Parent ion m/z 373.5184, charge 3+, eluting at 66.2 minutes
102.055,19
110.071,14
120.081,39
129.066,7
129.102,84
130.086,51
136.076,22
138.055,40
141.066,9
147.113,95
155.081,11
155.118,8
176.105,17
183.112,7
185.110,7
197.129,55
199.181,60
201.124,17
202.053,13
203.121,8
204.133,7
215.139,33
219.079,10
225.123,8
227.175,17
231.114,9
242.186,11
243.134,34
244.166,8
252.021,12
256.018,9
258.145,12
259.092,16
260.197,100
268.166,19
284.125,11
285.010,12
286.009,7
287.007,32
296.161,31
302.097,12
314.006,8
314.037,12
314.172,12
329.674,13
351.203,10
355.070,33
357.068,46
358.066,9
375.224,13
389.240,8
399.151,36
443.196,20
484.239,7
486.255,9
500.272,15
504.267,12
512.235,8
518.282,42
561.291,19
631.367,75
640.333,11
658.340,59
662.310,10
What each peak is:
  147.113 y1
  260.197 y2
  375.224 y3
  504.267 y4
  561.291 y5
  658.340 y6
  329.674 y6++
  243.134 b2
  314.172 b3
  129.102 y1-H2O
  130.086 y1-NH3
  242.186 y2-H2O
  486.255 y4-H2O
  640.333 y6-H2O
  225.123 b2-H2O
  296.161 b3-H2O
  443.196 b4-H2O
  102.055 a1
  215.139 a2
  284.125 int(PGE)
  302.097 int(GED)
  399.151 int(PGED)
  512.235 int(PGEDL)
Best hit: ELAM(ox)PGEDLK
Conf.: 0.99
PTMs: oxidation on M4 | Formula: C47H79N11O18S | Calculated monoisotopic mass: 1117.5325 Da | Mass error: +0.8 ppm | Explained intensity: 47% | Cleavages seen: 8 of 9 | Stretches of unproven order: E1-L2

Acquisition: The sample is from Homo sapiens. Conditions of this sample: material: colorectal tissue, microdissected cells (FFPE); clinical group: adenoma. enzyme=trypsin. The experiment used HCD for fragmentation.